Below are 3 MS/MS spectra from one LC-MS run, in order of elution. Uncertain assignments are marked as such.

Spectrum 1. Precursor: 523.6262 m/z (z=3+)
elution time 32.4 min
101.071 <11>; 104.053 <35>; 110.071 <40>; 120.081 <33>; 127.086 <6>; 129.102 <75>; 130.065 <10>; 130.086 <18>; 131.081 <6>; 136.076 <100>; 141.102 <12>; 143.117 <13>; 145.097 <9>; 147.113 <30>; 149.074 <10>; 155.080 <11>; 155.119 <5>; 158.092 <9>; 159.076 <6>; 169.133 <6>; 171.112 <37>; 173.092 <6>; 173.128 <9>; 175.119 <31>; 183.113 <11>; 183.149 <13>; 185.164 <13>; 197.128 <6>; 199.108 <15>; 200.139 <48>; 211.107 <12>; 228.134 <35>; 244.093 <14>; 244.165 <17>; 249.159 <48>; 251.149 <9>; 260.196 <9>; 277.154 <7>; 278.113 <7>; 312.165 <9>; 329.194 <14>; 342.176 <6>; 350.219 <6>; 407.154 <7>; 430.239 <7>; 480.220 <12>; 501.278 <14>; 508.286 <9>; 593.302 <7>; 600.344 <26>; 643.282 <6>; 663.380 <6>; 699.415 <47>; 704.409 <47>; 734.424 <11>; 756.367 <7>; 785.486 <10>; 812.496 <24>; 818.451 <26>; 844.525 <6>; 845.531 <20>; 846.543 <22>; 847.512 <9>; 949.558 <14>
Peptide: LYNEVHIVVATPGR picked at isotope +1, firm, 99%
Molecular formula: C71H114N20O20
From protein: Helicase ATP-binding domain-containing protein (PCOR1329_LOCUS14244, A0ABN9QR87)
Protein positions: 103-116
Peak assignments: 136.076 is Imm-Y | 249.159 is a2 | 699.415 is y7 | 110.071 is Imm-H | 175.119 is y1 | 600.344 is y6 | 812.496 is y8 | 949.558 is y9 | 501.278 is y5 | 329.194 is y3 | 480.220 is internal NEVH | 158.092 is y1-NH3 | 312.165 is y3-NH3 | 430.239 is y4 | 277.154 is b2 | 756.367 is b6 | 407.154 is internal YNE | 350.219 is internal VHI

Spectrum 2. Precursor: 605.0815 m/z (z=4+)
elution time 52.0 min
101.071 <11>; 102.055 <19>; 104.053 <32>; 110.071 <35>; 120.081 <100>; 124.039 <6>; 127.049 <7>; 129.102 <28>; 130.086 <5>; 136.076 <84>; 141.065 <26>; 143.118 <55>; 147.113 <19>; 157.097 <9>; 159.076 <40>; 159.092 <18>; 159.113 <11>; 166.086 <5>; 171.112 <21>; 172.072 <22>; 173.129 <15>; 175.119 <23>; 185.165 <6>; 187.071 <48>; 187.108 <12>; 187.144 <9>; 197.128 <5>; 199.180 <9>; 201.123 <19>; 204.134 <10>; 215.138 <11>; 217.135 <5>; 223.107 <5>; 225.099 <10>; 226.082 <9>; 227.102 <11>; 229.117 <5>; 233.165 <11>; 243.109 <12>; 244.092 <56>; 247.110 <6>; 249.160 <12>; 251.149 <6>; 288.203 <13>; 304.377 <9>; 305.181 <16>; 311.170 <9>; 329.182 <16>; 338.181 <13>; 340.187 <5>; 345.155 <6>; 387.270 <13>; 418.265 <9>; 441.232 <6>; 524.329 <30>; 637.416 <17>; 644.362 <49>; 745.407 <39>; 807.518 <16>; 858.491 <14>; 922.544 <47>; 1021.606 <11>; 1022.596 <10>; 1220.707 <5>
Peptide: GEGLGNAFLSHIQAVDGIIHVLR picked at isotope +1, fair, 75%; alternatively GEGLGN(+0.98)AFLSHIQAVDGIIHVLR, speculative, 25%
Peak assignments (best match): 120.081 is Imm-F | 244.092 is b3 | 187.071 is b2 | 922.544 is y8 | 159.076 is a2 | 110.071 is Imm-H | 524.329 is y4 | 175.119 is y1 | 102.055 is Imm-E | 637.416 is y5 | 807.518 is y7 | 387.270 is y3 | 338.181 is internal LSH | 288.203 is y2 | 243.109 is internal GNA | 1021.606 is y9 | 101.071 is Imm-Q | 226.082 is b3-H2O | 1220.707 is y11

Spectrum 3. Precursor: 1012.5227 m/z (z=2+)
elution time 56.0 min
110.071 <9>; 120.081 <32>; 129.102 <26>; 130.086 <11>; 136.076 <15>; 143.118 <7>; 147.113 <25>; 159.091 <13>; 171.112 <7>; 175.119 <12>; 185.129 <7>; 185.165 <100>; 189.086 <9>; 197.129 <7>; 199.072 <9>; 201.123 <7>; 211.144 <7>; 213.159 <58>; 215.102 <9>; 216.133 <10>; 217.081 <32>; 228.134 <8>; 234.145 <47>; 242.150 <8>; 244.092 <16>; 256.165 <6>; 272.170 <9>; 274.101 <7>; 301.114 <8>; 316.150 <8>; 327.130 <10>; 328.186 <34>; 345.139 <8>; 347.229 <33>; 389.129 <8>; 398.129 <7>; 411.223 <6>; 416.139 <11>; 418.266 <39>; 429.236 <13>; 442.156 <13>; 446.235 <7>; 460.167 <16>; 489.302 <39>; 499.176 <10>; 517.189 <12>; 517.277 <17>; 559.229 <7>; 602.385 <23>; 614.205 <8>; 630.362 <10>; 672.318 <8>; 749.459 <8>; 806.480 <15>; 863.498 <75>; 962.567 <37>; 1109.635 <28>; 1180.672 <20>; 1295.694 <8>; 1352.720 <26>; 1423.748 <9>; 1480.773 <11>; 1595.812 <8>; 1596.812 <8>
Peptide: IVDTN(+0.98)GAGDAFVGGFLAALSK, firm, 99%
Molecular formula: C91H142N22O30
Peak assignments: 185.165 is a2 | 863.498 is y9 | 213.159 is b2 | 234.145 is y2 | 418.266 is y4 | 489.302 is y5 | 962.567 is y10 | 328.186 is b3 | 347.229 is y3 | 120.081 is Imm-F | 217.081 is internal DT | 1109.635 is y11 | 1352.720 is y14 | 129.102 is y1-H2O | 147.113 is y1 | 602.385 is y6 | 1180.672 is y12 | 244.092 is internal N(+0.98)GA | 806.480 is y8 | 429.236 is b4 | 1480.773 is y16 | 130.086 is y1-NH3 | 216.133 is y2-H2O | 199.072 is internal DT-H2O | 215.102 is internal VD | 189.086 is internal DT-CO | 1423.748 is y15 | 1596.812 is y17 13C | 301.114 is internal N(+0.98)GAG | 345.139 is internal TN(+0.98)GA | 672.318 is b7 | 1295.694 is y13 | 749.459 is y7 | 389.129 is internal DTN(+0.98)G | 316.150 is internal VDT | 1595.812 is y17 | 185.129 is internal LA | 201.123 is internal LS | 274.101 is internal TN(+0.98)G | 411.223 is b4-H2O | 256.165 is internal LAA

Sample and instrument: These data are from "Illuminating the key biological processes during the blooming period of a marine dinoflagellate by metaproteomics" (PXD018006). Material from Prorocentrum donghaiense was analysed. Metaproteomic comparison of field-collected cells of the bloom-forming marine dinoflagellate Prorocentrum donghaiense at non-bloom, mid-bloom and late-bloom stages, asking how high biomass growth is sustained under low CO2 and inorganic nutrients. The deposited runs appear to be high-pH fractions of peptide samples. The protein sample was treated with trypsin for digestion. The instrument was Q Exactive HF, and the fragmentation method was HCD.